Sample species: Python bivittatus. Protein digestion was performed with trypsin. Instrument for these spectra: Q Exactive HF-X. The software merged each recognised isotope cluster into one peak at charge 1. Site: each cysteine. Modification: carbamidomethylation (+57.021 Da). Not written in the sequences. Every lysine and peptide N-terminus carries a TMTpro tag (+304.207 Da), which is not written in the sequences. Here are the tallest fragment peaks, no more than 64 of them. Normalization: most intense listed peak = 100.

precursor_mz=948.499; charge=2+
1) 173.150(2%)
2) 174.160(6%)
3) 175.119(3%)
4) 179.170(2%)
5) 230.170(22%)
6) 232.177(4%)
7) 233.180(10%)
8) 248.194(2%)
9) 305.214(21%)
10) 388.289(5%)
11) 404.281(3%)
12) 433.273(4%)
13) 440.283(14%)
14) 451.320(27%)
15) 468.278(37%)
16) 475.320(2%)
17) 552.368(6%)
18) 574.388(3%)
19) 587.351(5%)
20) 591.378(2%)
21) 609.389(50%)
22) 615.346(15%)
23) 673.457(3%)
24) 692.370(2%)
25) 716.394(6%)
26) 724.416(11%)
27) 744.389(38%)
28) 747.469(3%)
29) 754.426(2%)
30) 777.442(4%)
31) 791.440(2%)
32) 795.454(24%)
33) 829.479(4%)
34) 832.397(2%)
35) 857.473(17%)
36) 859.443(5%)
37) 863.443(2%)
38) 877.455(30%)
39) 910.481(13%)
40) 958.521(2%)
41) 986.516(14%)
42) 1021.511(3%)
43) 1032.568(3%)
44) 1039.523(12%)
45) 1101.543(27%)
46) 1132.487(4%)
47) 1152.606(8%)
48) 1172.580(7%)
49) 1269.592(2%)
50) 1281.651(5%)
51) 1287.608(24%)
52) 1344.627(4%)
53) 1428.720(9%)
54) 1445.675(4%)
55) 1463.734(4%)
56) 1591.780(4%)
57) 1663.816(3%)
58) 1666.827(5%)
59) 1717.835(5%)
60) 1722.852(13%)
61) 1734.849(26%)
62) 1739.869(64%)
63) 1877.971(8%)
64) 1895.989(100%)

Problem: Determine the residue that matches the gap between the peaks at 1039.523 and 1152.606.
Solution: A residue mass of 113.084, that of leucine or isoleucine (L/I), matches the observed gap of 113.083.

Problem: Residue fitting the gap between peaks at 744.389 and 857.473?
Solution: Subtraction gives 113.084, which matches the residue mass of leucine or isoleucine (L/I) (113.084).

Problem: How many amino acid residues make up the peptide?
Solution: It contains 11 residues.

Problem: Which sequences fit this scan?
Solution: YFEIEDADGTK
Certainty: high, 99%

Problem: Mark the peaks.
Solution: 305.21 cleaved tag | 440.28 a(1) | 451.32 y(1) | 468.28 b(1) | 552.37 y(2) | 587.35 a(2) | 591.38 y(3)-H2O | 609.39 y(3) | 615.35 b(2) | 716.39 a(3) | 724.42 y(4) | 744.39 b(3) | 777.44 y(5)-H2O | 795.45 y(5) | 829.48 a(4) | 857.47 b(4) | 910.48 y(6) | 958.52 a(5) | 986.52 b(5) | 1021.51 y(7)-H2O | 1039.52 y(7) | 1101.54 b(6) | 1152.61 y(8) | 1172.58 b(7) | 1269.59 b(8)-H2O | 1281.65 y(9) | 1287.61 b(8) | 1344.63 b(9) | 1428.72 y(10) | 1445.68 b(10) | 1895.99 precursor

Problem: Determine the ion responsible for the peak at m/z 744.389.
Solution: The peak at m/z 744.389 comes from b(3), that is, the first 3 residues (YFE), charge 1+.

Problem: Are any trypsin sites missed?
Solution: No, none.

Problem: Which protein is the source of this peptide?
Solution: Oxygen-dependent coproporphyrinogen-III oxidase, mitochondrial (CPOX, A0A9F2Q3X4), residues 241 to 251.